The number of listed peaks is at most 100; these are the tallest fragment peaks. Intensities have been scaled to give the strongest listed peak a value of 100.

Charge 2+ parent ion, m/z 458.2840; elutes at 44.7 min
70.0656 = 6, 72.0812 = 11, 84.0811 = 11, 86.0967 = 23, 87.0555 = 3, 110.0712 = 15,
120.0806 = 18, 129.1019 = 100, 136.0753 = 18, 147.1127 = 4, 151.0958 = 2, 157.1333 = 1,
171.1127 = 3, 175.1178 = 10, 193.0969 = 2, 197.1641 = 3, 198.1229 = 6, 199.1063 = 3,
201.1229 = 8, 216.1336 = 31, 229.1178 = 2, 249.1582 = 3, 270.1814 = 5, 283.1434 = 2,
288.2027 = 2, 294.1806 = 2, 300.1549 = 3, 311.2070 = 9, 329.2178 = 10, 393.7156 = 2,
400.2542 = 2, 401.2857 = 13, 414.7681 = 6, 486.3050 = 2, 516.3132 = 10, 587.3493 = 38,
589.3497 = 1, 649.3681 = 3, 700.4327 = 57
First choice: SKLADLLR (0.99)
Modified residues: none
Formula: C40H74N12O12
Calculated monoisotopic mass: 914.5549 Da
Precursor mass error: -1.6 ppm
Backbone bonds with an ion: 7 of 7
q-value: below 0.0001
Protein match: Heat shock protein 83 (A0A7M7GKI1)
Protein positions: 449-456
Protein's organism: Nasonia vitripennis
Annotation: {"Imm-K-NH3": 84.08, "Imm-L/I": 86.10, "y1": 175.12, "b2-H2O": 198.12, "b2-NH3": 199.11, "internal DL-CO": 201.12, "b2": 216.13, "internal DL": 229.12, "y2": 288.20, "y5++": 294.18, "internal LAD": 300.15, "b3-H2O": 311.21, "b3": 329.22, "b4": 400.25, "y3": 401.29, "y7++": 414.77, "y4": 516.31, "y5": 587.35, "y6": 700.43}

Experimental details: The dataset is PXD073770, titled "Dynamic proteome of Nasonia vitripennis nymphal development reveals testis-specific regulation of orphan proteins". The sample derives from Nasonia vitripennis. For digestion, trypsin was used. Source instrument: Q Exactive HF.